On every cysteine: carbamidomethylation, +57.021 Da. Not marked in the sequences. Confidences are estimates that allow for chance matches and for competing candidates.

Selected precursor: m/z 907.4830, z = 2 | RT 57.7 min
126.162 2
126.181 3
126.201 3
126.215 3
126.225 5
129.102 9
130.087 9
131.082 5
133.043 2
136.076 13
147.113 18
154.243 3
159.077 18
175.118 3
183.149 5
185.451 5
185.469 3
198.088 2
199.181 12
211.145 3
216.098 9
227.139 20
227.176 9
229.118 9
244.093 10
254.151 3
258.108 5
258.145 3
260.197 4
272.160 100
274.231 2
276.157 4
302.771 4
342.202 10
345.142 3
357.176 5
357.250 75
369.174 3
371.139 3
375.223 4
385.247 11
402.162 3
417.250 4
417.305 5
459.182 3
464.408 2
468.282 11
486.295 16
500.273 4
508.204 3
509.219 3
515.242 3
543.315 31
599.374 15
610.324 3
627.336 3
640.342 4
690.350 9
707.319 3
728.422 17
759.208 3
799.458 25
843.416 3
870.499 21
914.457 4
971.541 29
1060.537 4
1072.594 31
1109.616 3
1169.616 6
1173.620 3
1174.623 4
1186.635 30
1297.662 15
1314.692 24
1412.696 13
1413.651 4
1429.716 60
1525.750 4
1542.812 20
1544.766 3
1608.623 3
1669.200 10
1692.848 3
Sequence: SAIIDQNTTAAELEPLK
Assignment confidence: 99%
Modified residues: none
Calculated monoisotopic mass: 1812.9469 Da
Precursor error: +2.5 ppm
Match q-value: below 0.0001
Order not shown by the fragments: S1-A2
Peak identities:
b3 272.16
y3 357.25
y13 1429.72
y10 1072.59
y11 1186.64
y9 971.54
y7 799.46
y12 1314.69
y8 870.50
y14 1542.81
y1 147.11
b2 159.08
y6 728.42
y4 486.30
y5 599.37
y12-17 1297.66
y13-17 1412.70
II-28 internal 199.18
y4-18 468.28
b4 385.25
IID internal 342.20
DQ internal 244.09
ID internal 229.12
NT internal 216.10
y1-18 129.10
II internal 227.18
y1-17 130.09
y11-17 1169.62
a2 131.08
IDQ internal 357.18
PL-28 internal 183.15
y2 260.20
b5 500.27
PL internal 211.15
DQNT internal 459.18
b8 843.42
b6-18 610.32
b3-18 254.15
NT-18 internal 198.09

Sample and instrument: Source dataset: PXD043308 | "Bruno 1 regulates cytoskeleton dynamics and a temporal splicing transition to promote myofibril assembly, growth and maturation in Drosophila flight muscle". The biological source of the sample is Drosophila melanogaster. Cleavage enzyme: trypsin. How were the spectra acquired? On Q Exactive HF, using HCD.